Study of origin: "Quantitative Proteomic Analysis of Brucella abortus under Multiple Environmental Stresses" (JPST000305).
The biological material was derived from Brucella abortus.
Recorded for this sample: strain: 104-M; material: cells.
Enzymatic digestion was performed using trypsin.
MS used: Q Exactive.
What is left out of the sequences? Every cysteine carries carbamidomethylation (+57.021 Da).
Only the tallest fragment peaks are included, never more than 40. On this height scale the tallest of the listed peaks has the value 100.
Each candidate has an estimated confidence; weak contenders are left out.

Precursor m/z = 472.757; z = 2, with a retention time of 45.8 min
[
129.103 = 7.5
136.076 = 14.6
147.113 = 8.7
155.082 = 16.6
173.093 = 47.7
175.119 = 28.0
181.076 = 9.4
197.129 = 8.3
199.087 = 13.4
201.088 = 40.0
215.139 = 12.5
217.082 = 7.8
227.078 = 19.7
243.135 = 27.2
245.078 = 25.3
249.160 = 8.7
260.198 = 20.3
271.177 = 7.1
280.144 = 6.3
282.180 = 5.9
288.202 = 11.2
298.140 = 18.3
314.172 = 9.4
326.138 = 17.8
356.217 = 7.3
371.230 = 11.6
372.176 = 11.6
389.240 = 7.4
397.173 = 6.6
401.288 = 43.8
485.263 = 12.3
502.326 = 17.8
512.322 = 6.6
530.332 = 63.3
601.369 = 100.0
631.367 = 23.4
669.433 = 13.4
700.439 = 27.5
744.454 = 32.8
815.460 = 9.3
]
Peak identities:
601.369 → y5
530.332 → y4
401.288 → y3
175.119 → y1
700.439 → y6
243.135 → internal EL
245.078 → b2
326.138 → b3-H2O
215.139 → internal EL-CO
288.202 → y2
815.460 → y7
217.082 → a2
356.217 → internal ELI
271.177 → y2-NH3
512.322 → y4-H2O
397.173 → b4-H2O
Proposed peptides:
#1 EDVAELIR (prob. 0.99)
Modified residues: none; Cleavages seen: 7 of 7; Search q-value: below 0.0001; Organism: Brucella abortus; Order not shown by the fragments: none
Probably co-isolated: AEIEIELK/2 at m/z 472.77, with y1 147.113, b2 201.088, y2 260.198, b3 314.172, y3 389.240, y4 502.326, y5 631.367, y6 744.454